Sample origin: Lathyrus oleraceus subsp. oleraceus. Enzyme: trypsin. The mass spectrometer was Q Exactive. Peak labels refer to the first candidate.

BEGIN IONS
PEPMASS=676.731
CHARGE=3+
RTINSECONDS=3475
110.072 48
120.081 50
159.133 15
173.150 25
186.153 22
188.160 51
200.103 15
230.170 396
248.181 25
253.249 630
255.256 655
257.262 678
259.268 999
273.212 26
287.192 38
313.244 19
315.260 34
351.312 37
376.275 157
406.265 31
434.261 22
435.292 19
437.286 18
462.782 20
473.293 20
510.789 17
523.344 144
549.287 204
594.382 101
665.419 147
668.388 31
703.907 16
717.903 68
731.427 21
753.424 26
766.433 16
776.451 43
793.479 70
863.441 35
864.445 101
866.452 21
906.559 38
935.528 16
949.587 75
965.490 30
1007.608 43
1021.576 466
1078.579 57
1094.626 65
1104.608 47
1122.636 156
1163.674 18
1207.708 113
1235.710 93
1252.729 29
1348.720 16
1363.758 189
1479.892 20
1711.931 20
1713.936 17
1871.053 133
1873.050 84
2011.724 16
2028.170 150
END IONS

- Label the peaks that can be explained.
  y1 +K(tmt) 376.275
y2 +F 523.344
y3 +A 594.382
y4 +A 665.419
y5 +Q 793.479
y7 +TI 1007.608
y9 +K(tmt)N(deam) 1479.892
b1 +(tmt)-G 287.192
b2 +F 434.261
b3 +D 549.287
b5 +K(tmt)N(deam) 1021.576
b7 +TI 1235.710
b8 +Q 1363.758
b9++ +A 717.903
b10++ +A 753.424
y5-NH3 776.451
b6-H2O 1104.608
a2 406.265
a7 1207.708
parent 2028.170
imm F 120.081
whole tag 230.170

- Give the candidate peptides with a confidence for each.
  - (tmt)-GFDK(tmt)N(deam)TIQAAFK(tmt), probability 99%